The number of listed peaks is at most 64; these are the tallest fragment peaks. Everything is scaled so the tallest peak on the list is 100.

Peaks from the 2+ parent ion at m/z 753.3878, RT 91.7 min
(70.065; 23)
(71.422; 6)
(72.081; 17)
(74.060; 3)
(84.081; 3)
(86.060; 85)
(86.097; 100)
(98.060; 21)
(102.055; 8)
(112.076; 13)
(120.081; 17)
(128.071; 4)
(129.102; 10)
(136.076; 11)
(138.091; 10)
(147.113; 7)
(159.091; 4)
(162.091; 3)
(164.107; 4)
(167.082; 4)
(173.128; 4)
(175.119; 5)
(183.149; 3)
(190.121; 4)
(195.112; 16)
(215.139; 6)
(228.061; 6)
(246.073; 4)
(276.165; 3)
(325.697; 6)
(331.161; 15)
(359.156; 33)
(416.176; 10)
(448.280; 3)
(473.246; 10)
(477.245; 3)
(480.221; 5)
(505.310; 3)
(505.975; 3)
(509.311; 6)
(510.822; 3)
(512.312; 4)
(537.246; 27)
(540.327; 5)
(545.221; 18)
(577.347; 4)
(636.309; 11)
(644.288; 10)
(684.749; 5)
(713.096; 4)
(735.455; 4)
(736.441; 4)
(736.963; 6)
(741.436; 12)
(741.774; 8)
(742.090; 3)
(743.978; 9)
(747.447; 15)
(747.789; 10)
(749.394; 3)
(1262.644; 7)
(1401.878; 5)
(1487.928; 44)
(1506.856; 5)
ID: [Carbamyl]-SDIGEVILVGGM[Oxidation]TR
Confidence: probable, 90%
Molecular formula: C62H108N18O23S; Matched intensity: 40%; Backbone bonds with an ion: 11 of 13; Order not shown by the fragments: S1-D2, G11-M12
Peak annotations:
(70.065; 23) unknown
(71.422; 6) unknown
(72.081; 17) immonium V
(74.060; 3) immonium T
(84.081; 3) unknown
(86.060; 85) unknown
(86.097; 100) immonium L/I
(98.060; 21) unknown
(102.055; 8) immonium E
(112.076; 13) unknown
(120.081; 17) unknown
(128.071; 4) unknown
(129.102; 10) unknown
(136.076; 11) unknown
(138.091; 10) unknown
(147.113; 7) unknown
(159.091; 4) unknown
(162.091; 3) unknown
(164.107; 4) unknown
(167.082; 4) unknown
(173.128; 4) unknown
(175.119; 5) y1
(183.149; 3) unknown
(190.121; 4) unknown
(195.112; 16) unknown
(215.139; 6) unknown
(228.061; 6) b2-H2O
(246.073; 4) b2
(276.165; 3) y2
(325.697; 6) unknown
(331.161; 15) a3
(359.156; 33) b3
(416.176; 10) b4
(448.280; 3) unknown
(473.246; 10) y5-CH4SO
(477.245; 3) unknown
(480.221; 5) y4
(505.310; 3) unknown
(505.975; 3) unknown
(509.311; 6) unknown
(510.822; 3) unknown
(512.312; 4) unknown
(537.246; 27) y5
(540.327; 5) unknown
(545.221; 18) b5
(577.347; 4) unknown
(636.309; 11) y6
(644.288; 10) b6
(684.749; 5) unknown
(713.096; 4) unknown
(735.455; 4) unknown
(736.441; 4) unknown
(736.963; 6) unknown
(741.436; 12) unknown
(741.774; 8) unknown
(742.090; 3) unknown
(743.978; 9) unknown
(747.447; 15) unknown
(747.789; 10) unknown
(749.394; 3) y7
(1262.644; 7) unknown
(1401.878; 5) unknown
(1487.928; 44) unknown
(1506.856; 5) unknown

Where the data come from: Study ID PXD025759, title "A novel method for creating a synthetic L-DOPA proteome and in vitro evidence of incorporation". Sample from Homo sapiens. Experimental condition: strain: SH-SY5Y; material: cell lysate tryptic digest (pooled, untreated cells); treatment: tyrosinase conversion; dose: tyrosinase:peptide 10:1. Proteins were subjected to digestion with trypsin. Run on Q Exactive.